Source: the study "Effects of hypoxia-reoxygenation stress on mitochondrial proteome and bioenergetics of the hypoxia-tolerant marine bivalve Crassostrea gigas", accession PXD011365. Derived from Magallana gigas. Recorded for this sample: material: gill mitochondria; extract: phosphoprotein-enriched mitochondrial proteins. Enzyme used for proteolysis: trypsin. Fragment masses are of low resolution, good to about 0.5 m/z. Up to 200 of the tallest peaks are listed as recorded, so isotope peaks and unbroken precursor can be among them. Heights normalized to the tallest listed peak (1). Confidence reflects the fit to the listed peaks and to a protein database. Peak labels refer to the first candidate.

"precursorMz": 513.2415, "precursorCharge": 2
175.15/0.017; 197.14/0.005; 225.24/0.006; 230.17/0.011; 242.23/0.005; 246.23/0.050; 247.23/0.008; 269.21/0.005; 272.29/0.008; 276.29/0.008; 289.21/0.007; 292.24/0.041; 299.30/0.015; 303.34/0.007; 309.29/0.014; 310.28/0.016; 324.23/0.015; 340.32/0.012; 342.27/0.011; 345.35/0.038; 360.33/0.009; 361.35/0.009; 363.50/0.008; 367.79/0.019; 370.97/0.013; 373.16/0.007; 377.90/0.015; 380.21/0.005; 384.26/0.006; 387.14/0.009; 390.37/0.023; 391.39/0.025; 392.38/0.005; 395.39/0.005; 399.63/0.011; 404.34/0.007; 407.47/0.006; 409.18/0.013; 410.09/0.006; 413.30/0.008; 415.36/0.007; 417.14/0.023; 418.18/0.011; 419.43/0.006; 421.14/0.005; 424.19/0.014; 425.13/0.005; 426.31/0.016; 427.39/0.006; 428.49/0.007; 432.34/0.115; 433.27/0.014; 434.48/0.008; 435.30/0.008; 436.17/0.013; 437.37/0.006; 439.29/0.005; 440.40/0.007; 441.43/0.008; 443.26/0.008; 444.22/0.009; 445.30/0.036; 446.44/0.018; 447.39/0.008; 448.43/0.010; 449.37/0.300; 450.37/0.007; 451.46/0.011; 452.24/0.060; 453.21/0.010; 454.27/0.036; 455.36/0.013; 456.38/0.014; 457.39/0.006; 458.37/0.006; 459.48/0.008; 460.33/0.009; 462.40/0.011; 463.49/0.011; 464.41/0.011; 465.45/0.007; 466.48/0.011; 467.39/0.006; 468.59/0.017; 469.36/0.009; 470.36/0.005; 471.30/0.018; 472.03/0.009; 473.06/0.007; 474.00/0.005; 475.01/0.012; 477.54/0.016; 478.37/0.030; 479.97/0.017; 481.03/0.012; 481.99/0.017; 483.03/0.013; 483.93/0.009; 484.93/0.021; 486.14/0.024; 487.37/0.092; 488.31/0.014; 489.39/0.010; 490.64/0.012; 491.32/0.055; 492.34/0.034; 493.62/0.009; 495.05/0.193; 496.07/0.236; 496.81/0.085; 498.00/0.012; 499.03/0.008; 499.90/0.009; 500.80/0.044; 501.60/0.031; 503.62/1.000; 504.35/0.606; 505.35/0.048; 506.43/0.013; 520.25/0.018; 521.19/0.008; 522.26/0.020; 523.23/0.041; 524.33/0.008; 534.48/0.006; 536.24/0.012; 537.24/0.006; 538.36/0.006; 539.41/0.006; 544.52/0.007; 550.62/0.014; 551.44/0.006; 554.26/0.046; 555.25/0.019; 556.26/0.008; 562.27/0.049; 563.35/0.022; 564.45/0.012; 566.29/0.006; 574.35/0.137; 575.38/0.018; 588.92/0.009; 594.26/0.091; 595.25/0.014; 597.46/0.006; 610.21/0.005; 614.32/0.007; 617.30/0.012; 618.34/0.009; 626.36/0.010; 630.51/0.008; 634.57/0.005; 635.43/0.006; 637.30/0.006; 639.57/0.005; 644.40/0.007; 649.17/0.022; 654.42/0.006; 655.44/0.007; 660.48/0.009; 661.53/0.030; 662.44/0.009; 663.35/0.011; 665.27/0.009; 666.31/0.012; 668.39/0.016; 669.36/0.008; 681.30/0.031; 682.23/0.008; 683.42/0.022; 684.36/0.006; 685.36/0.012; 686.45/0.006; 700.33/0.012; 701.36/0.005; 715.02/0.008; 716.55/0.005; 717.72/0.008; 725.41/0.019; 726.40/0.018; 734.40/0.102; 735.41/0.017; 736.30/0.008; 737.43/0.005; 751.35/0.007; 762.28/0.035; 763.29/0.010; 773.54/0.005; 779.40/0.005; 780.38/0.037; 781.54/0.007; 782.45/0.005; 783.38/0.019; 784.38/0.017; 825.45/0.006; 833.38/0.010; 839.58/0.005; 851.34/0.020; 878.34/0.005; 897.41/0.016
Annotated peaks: y2 +AR 246.23, y3 +V 345.35, y4 +S 432.34, y6 +AA 574.35, y7 +C[+57.0215] 734.40, y8++ +Y 449.37, y9++ +A 484.93, b3 +GAY 292.24, b4 +C[+57.0215] 452.24, b5 +A 523.23, b6 +A 594.26, b7 +S 681.30, b8 +V 780.38, prec-H2O++ 504.35, y4 iso1 433.27, b4 iso1 453.21, b5 iso1 524.33, y6 iso1 575.38, b6 iso1 595.25, b7 iso1 682.23, y7 iso1 735.41, b8 iso1 781.54
Proposed peptide: GAYC[+57.0215]AASVAR, high, 90%
Elemental formula: C42H68N14O14S; Calculated monoisotopic mass: 1024.4760 Da; Bond coverage: 8 of 9; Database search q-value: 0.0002; Precursor neutral mass: 1024.468 Da; Residues whose order the peaks leave open: A9-R10